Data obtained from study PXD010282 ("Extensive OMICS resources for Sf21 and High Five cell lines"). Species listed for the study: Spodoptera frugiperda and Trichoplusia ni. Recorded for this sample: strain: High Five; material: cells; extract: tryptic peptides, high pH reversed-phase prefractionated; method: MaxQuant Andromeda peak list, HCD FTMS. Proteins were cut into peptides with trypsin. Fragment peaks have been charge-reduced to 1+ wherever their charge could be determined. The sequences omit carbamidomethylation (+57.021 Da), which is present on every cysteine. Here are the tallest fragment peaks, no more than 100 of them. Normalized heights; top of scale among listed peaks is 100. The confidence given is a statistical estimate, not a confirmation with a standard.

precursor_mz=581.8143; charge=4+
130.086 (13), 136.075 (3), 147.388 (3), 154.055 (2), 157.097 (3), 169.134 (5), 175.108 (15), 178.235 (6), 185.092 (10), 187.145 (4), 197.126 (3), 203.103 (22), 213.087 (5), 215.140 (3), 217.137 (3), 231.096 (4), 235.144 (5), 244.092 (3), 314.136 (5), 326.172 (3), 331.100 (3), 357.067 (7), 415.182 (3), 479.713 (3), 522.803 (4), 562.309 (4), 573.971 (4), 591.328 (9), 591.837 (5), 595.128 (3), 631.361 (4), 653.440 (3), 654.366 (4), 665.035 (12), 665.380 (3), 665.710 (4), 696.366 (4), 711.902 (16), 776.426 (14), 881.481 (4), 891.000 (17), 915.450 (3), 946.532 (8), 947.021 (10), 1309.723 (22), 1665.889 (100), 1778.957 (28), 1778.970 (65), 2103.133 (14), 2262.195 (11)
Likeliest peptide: TTETLLNELQHYVKPERPR - confident, 99%
Molecular formula: C102H166N30O32; Backbone bonds with an ion: 11 of 18; Species: Trichoplusia ni; Precursor neutral mass: 2323.228 Da; Order not shown by the fragments: Y12-K14, P15-R19
Assignments: 136.075 = imm Y | 175.108 = a2 | 185.092 = b2-H2O | 187.145 = internal-TL-CO | 203.103 = b2 | 213.087 = internal-TE-H2O | 215.140 = internal-TL | 231.096 = internal-TE | 244.092 = internal-NE | 314.136 = b3-H2O | 415.182 = b4-H2O | 522.803 = y8^2 | 591.328 = y9^2 | 631.361 = y15^3 | 654.366 = y5 | 665.035 = y16^3 | 711.902 = y11^2 | 776.426 = y12^2 | 881.481 = y14-NH3^2 | 946.532 = y15^2 | 1309.723 = y10 | 1665.889 = y13 | 1778.970 = y14